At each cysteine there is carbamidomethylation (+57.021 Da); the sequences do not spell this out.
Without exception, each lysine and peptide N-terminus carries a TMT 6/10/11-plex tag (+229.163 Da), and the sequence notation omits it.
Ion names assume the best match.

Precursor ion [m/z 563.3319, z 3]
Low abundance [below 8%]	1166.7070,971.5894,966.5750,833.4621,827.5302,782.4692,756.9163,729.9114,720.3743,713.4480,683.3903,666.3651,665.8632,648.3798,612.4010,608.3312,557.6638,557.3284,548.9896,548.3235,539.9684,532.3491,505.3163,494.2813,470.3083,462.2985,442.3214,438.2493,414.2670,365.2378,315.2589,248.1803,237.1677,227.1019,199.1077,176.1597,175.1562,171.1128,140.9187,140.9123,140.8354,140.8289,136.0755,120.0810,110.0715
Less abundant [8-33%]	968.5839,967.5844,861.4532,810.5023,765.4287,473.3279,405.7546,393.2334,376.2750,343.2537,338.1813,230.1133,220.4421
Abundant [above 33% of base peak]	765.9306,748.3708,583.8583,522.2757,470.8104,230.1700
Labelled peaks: 376.2750 (y1 +K), 473.3279 (y2 +P), 237.1677 (y2++), 827.5302 (y5 +PTR), 414.2670 (y5++), 470.8104 (y6++ +L), 1166.7070 (y8 +PE), 583.8583 (y8++), 648.3798 (y9++ +E), 393.2334 (b1 +Y), 522.2757 (b2 +E), 748.3708 (b4 +PE), 861.4532 (b5 +L), 608.3312 (b8++ +PTR), 612.4010 (y3-NH3), 713.4480 (y4-NH3), 810.5023 (y5-NH3), 405.7546 (y5-NH3++), 462.2985 (y6-NH3++), 365.2378 (a1), 494.2813 (a2), 720.3743 (a4), 833.4621 (a5), 557.3284 (precursor-H2O+++), 171.1128 (internal PT-CO), 199.1077 (internal PT), 227.1019 (internal EP), 136.0755 (imm Y), 230.1700 (cleaved tag), 557.6638 (precursor-H2O+++ iso1)
Best candidate: YEPELPTRPK
Estimated confidence: very strong
Other contenders: -
Modifications: only the fixed ones
Theoretical neutral mass: 1686.9711 Da
Mass error: +1.7 ppm
Bonds covered: 6 of 9
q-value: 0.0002
Stretches of unproven order: P3-E4, P6-R8

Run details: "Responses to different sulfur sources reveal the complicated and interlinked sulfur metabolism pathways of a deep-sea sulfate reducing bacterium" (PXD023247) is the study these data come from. The sample is from Oceanidesulfovibrio marinus. Protein cleavage by trypsin. Tandem mass spectra were obtained on Q Exactive Plus by means of HCD fragmentation.